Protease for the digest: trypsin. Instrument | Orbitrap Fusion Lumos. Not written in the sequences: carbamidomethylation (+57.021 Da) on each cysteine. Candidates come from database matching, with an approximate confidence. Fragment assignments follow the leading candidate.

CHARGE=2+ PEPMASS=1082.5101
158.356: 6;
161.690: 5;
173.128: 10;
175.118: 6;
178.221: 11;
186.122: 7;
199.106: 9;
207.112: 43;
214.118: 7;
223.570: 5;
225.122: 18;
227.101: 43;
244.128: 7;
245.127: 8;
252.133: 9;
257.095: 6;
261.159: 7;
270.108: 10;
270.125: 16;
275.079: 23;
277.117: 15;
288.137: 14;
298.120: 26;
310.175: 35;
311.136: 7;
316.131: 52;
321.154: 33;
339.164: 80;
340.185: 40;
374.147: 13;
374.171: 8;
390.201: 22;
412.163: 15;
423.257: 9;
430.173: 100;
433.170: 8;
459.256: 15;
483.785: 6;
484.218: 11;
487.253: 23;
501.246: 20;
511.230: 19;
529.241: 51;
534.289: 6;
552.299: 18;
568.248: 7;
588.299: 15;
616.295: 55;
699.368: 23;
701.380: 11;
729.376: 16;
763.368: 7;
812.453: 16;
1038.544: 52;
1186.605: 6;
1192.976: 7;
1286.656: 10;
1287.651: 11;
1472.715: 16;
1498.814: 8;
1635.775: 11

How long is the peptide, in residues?
A total of 17 residues.

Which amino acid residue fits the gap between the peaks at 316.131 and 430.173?
The difference is 114.042, which corresponds to asparagine (N), residue mass 114.043.

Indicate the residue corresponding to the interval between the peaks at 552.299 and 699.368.
Measured gap 147.069 versus residue mass 147.068: a match to phenylalanine (F).

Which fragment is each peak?
310.175 (y2+) | 423.257 (y3+) | 552.299 (y4+) | 699.368 (y5+) | 812.453 (y6+) | 1038.544 (y8+) | 1286.656 (y10+) | 1472.715 (y12+) | 1635.775 (y13+) | 316.131 (b2+) | 430.173 (b3+) | 529.241 (b4+) | 534.289 (y4-H2O+) | 298.120 (b2-H2O+) | 412.163 (b3-H2O+) | 511.230 (b4-H2O+) | 288.137 (a2+) | 501.246 (a4+) | 186.122 (internal NV-CO) | 199.106 (internal PE-CO) | 214.118 (internal NV) | 227.101 (internal PE) | 245.127 (internal FP) | 261.159 (internal LF) | 275.079 (internal CN) | 277.117 (internal FE) | 340.185 (internal PEL) | 374.147 (internal CNV) | 374.171 (internal FPE) | 390.201 (internal ELF) | 487.253 (internal FPEL) | 616.295 (internal PELFE) | 729.376 (internal PELFEI) | 1287.651 (y10+ M+1)

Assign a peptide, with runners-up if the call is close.
1. (ac)-LCNVYGETFPELFEIYK | fairly confident

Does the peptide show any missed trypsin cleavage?
No.

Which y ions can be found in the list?
y2, y3, y4, y5, y6, y8, y10, y12 and y13.

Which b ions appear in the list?
b2, b3 and b4.